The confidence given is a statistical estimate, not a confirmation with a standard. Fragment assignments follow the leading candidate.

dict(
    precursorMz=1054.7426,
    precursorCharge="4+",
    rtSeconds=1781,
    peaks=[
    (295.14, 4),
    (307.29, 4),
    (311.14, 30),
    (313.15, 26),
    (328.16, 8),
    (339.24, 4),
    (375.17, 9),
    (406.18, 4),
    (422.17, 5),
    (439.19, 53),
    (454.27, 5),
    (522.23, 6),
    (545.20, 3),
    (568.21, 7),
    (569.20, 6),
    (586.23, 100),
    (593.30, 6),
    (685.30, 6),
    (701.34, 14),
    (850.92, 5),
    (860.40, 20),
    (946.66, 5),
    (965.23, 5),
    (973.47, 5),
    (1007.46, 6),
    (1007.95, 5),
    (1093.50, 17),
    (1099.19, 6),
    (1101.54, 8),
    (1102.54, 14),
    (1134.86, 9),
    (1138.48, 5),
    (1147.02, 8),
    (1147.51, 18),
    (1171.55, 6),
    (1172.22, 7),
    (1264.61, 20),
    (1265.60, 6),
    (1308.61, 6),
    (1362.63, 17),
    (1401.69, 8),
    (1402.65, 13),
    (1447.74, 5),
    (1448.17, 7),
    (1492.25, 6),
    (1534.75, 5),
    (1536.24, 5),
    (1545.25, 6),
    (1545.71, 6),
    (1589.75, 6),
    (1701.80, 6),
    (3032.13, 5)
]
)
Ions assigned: b4-NH3 439.19, b3-NH3 311.14, internal PQS 313.15, y6 860.40, y9 1264.61, y18^2 isotope 1147.51, y22^2 1362.63, y10^2 701.34, y29^3 1134.86, y8 1101.54, y10 1401.69, b3 328.16, y18^2 1147.02, y26^2 1545.71, y29^2 1701.80, y13^2 850.92, internal PVAVS 454.27, y18-NH3^2 1138.48, y7 973.47, internal PQS-H2O 295.14
Sequence: QAQQMVQPQSPVAVSQ[Deamidated]SKPGC[Carbamidomethyl]YDNGKHYQINQQWER, possible, 50%; else QAQQMVQPQSPVAVSQSKPGC[Carbamidomethyl]YDN[Deamidated]GKHYQINQQWER, unlikely, 25%; else QAQQMVQPQ[Deamidated]SPVAVSQSKPGC[Carbamidomethyl]YDNGKHYQINQQWER, unlikely, 10%
Protein match: Fibronectin (FN1, P02751)

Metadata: The sample derives from Homo sapiens. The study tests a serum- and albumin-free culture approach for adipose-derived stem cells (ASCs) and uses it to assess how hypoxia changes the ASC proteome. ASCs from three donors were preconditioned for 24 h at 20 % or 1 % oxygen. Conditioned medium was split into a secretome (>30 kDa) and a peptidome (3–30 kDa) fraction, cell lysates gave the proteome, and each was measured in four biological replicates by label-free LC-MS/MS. Proteolysis was carried out with trypsin. Fragmented by HCD.